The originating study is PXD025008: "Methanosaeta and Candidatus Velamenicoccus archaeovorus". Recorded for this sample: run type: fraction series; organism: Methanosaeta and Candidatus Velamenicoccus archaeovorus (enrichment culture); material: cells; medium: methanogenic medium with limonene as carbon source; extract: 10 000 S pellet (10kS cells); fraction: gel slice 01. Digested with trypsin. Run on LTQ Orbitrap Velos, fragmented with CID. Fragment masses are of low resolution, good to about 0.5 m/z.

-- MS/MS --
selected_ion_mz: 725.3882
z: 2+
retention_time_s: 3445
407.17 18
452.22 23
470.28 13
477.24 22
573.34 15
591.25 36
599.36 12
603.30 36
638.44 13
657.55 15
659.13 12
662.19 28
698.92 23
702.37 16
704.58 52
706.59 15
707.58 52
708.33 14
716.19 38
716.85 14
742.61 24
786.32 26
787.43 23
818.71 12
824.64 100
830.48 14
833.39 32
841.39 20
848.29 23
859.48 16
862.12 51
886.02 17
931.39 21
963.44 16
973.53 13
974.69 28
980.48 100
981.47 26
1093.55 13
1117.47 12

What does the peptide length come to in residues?
It contains 14 residues.

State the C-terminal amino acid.
It is arginine (R).

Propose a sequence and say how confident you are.
ALATIFELNGSASR [0.99]

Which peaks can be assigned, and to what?
y9	980.48
y7	704.58
parent-H2O^2	716.19
y6	591.25
y8	833.39
y9+i	981.47
b5-H2O	452.22
y5	477.24
b8-H2O	841.39
b8	859.48
y9-NH3	963.44
b9	973.53
y10	1093.55
b5	470.28
b6-H2O	599.36
b11	1117.47

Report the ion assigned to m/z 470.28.
At m/z 470.28 the ion is b5, which denotes the first 5 residues (ALATI), charge 1+.